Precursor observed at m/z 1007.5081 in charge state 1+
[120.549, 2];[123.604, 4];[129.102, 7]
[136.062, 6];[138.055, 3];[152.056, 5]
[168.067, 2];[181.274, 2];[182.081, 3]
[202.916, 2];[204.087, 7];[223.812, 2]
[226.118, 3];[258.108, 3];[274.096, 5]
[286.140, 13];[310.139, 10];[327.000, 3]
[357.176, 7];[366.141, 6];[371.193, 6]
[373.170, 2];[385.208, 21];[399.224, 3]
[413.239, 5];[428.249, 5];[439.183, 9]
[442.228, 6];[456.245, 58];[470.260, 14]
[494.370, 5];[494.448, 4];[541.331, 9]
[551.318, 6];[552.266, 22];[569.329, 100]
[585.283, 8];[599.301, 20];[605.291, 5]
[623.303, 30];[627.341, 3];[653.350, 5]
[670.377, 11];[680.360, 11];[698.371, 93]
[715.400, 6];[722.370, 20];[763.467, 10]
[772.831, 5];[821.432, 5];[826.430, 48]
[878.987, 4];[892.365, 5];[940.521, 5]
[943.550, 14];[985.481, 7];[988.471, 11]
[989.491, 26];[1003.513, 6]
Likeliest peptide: DAVVALEQY
How sure: 0.99
Modifications: none
Formula: C45H70N10O16
Error: +3.7 ppm
Explained intensity: 72%
Neutral mass: 1006.501 Da
Residues the ladder does not order: D1-A2
Peak identities:
182.08	y1
258.11	int(EQ)
286.14	b3
310.14	y2
371.19	int(LEQ)
385.21	b4
413.24	int(VALE)
428.25	a5
439.18	y3
442.23	int(ALEQ)
456.25	b5
541.33	a6
551.32	b6-H2O
552.27	y4
569.33	b6
605.29	y5-H2O
623.30	y5
670.38	a7
680.36	b7-H2O
698.37	b7
722.37	y6
821.43	y7
826.43	b8
989.49	parent-H2O

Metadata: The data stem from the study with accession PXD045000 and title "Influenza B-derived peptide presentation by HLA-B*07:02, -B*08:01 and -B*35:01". The sample originates from Homo sapiens. Recorded for this sample: strain: C1R.B*35:01; material: B-lymphoblastoid cells; genotype: transfected with HLA-B*35:01; treatment: uninfected; extract: HLA class I peptides immunopurified with W6/32 antibody; fraction: pool 8. The samples were not digested with a protease. Instrument: Q Exactive.